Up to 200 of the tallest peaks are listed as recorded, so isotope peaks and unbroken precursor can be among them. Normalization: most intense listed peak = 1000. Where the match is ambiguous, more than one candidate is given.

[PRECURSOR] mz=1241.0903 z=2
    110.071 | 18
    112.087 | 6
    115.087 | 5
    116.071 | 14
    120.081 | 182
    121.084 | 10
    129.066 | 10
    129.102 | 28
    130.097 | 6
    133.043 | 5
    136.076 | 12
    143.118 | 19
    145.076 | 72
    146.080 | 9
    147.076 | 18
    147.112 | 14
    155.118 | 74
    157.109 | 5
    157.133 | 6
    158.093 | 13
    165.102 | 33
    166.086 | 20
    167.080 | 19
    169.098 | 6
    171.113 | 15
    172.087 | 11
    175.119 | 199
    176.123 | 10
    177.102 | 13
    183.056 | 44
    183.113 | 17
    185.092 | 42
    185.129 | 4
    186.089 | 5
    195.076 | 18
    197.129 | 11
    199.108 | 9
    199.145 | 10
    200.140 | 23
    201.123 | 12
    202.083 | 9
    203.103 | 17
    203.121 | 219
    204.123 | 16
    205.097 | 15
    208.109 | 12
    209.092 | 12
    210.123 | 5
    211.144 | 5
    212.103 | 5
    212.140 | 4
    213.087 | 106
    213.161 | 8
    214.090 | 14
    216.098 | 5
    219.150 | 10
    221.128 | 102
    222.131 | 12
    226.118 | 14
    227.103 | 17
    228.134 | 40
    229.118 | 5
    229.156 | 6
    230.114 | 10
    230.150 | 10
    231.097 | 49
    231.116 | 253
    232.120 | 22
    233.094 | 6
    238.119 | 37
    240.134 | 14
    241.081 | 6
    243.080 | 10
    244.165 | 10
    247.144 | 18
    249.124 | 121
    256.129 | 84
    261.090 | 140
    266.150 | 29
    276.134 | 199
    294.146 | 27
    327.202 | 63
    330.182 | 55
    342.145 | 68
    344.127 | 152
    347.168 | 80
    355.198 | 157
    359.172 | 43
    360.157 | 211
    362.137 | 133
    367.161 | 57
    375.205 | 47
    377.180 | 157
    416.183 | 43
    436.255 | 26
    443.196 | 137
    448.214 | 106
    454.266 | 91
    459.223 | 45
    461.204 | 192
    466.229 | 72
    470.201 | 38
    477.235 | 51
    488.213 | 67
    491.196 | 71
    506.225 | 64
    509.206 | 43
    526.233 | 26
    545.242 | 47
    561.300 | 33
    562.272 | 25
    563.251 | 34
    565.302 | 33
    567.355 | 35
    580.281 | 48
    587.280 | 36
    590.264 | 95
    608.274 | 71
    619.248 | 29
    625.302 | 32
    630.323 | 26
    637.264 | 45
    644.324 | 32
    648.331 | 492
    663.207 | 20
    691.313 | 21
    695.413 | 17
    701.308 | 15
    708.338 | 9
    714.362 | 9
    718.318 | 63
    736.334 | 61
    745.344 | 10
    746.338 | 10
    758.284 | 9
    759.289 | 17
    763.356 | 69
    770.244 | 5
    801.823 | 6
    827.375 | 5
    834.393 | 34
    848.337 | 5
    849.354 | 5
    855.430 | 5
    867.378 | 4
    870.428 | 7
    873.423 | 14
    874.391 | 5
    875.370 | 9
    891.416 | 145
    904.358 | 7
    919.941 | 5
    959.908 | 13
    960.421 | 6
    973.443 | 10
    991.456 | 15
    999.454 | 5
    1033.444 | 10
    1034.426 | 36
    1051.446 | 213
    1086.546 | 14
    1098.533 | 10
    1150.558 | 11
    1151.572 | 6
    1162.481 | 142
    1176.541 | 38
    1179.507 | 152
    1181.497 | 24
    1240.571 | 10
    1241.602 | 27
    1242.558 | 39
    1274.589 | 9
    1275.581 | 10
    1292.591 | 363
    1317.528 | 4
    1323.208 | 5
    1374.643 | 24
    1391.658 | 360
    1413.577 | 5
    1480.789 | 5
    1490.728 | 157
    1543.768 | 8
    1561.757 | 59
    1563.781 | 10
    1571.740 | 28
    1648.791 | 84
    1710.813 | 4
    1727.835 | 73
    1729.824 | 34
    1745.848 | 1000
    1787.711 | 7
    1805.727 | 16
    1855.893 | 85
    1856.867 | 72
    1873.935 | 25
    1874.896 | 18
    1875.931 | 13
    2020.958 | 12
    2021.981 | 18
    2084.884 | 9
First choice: VMETFQPSAVVLQC[Carbamidomethyl]GADSLTGDR 99%
PTMs: carbamidomethylation on C14
Calculated monoisotopic mass: 2480.1676 Da
Share of listed intensity explained: 76%
Bond coverage: 20 of 22
Observed mass: 2480.166 Da
Order taken from the database: V1-M2, G21-D22
Assigned peaks: 175.119: y1, 347.168: y3, 448.214: y4, 561.300: y5, 648.331: y6, 763.356: y7, 834.393: y8, 891.416: y9, 1051.446: y10, 1179.507: y11, 1292.591: y12, 1391.658: y13, 1490.728: y14, 1561.757: y15, 1648.791: y16, 1745.848: y17, 873.423: y17++, 2020.958: y19, 231.116: b2, 360.157: b3, 461.204: b4, 608.274: b5, 736.334: b6, 991.456: b9, 157.109: y1-H2O, 158.093: y1-NH3, 630.323: y6-H2O, 745.344: y7-H2O, 746.338: y7-NH3, 874.391: y9-NH3, 1033.444: y10-H2O, 1034.426: y10-NH3, 1162.481: y11-NH3, 1274.589: y12-H2O, 1374.643: y13-NH3, 1543.768: y15-H2O, 1727.835: y17-H2O, 1855.893: y18-H2O, 1856.867: y18-NH3, 342.145: b3-H2O, 443.196: b4-H2O, 718.318: b6-H2O, 973.443: b9-H2O, 203.121: a2, 580.281: a5, 708.338: a6, 129.066: int. GA, 143.118: int. AV-CO, 167.080: int. PS-H2O, 171.113: int. AV, 183.113: int. SL-H2O, 185.092: int. PS, 199.145: int. VV, 201.123: int. SL, 203.103: int. ET-CO, 213.087: int. ET-H2O, 213.161: int. VL, 221.128: int. TF-CO, 226.118: int. QP, 231.097: int. ET, 233.094: int. ME-CO, 238.119: int. PSA-H2O, 243.080: int. ME-H2O, 249.124: int. TF, 256.129: int. PSA, 261.090: int. ME, 276.134: int. FQ, 344.127: int. MET-H2O, 355.198: int. PSAV, 359.172: int. TFQ-H2O, 362.137: int. MET, 377.180: int. TFQ, 454.266: int. PSAVV, 506.225: int. ETFQ, 509.206: int. METF, 112.087: R-NH3 immonium, 120.081: F immonium, 133.043: C(cam) immonium, 121.084: F immonium M+1, 176.123: y1 M+1, 204.123: a2 M+1, 214.090: int. ET-H2O M+1, 222.131: int. TF-CO M+1, 232.120: b2 M+1

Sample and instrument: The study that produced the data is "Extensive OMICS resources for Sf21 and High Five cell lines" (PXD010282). Species in the dataset: Spodoptera frugiperda and Trichoplusia ni. Conditions of this sample: strain: Sf21; material: cells; extract: tryptic peptides, high pH reversed-phase prefractionated; method: MaxQuant Andromeda peak list, HCD FTMS. The protein sample was treated with trypsin for digestion. Processing: isotope clusters collapsed and converted to charge 1; other peaks left as measured.